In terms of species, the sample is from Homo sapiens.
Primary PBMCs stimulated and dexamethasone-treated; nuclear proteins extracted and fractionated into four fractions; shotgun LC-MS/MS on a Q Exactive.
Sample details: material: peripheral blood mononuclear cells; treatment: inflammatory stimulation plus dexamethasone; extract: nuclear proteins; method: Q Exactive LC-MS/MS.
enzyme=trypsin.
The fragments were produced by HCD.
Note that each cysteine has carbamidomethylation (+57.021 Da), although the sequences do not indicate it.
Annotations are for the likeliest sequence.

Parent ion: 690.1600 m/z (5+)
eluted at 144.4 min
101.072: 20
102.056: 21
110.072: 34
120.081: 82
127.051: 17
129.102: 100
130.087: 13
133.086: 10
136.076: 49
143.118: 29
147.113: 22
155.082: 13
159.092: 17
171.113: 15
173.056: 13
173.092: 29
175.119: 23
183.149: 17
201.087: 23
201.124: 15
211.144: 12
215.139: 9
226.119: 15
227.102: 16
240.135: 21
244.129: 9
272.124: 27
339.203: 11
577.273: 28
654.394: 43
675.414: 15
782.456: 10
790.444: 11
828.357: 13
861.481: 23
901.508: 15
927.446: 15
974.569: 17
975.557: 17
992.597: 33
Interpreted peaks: 147.113 (y1) | 675.414 (y6) | 790.444 (y7) | 861.481 (y8) | 974.569 (y9) | 901.508 (y17^2+) | 173.056 (b2) | 272.124 (b3) | 129.102 (y1-H2O) | 130.087 (y1-NH3) | 244.129 (a3) | 101.072 (Q immonium) | 102.056 (E immonium) | 110.072 (H immonium) | 120.081 (F immonium)
Peptide candidates:
* GDVAEGDLIEHFSQFGTVEKAEIIADKQSGKK (90%)
Modifications: none
Intensity explained: 46%
Bond coverage: 8 of 31
Source protein: Heterogeneous nuclear ribonucleoprotein A0 (HNRNPA0, Q13151)
Position in protein: 107-138
Measured neutral mass: 3445.764 Da
Residues the ladder does not order: G1-D2, A4-F15, G16-I23, K27-K31